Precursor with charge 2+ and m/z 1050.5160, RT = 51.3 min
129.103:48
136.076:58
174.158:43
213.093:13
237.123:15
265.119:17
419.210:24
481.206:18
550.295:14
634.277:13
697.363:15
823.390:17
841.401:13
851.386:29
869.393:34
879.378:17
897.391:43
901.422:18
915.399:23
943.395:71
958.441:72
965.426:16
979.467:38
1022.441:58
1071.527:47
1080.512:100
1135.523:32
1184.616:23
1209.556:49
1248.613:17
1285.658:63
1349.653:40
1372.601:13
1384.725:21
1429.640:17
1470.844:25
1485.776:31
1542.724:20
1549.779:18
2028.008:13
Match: TYNTATVTLLGGYYYPM[+15.9949]R
Estimated confidence: moderate
Other possibilities: TYNTATVTLLGGYYYP[+15.9949]MR [very low]
The peaks do not settle the modification site.
Neutral mass: 2099.017 Da
Marked peaks (first sequence): 419.210: y3, 965.426: y7, 1022.441: y8, 1135.523: y9, 1248.613: y10, 1349.653: y11, 1549.779: y13, 265.119: b2, 901.422: y7-CH4SO, 958.441: y8-CH4SO, 1071.527: y9-CH4SO, 1184.616: y10-CH4SO, 1285.658: y11-CH4SO, 1384.725: y12-CH4SO, 1485.776: y13-CH4SO, 634.277: b6-H2O, 237.123: a2, 136.076: imm Y

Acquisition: The sample was digested using trypsin.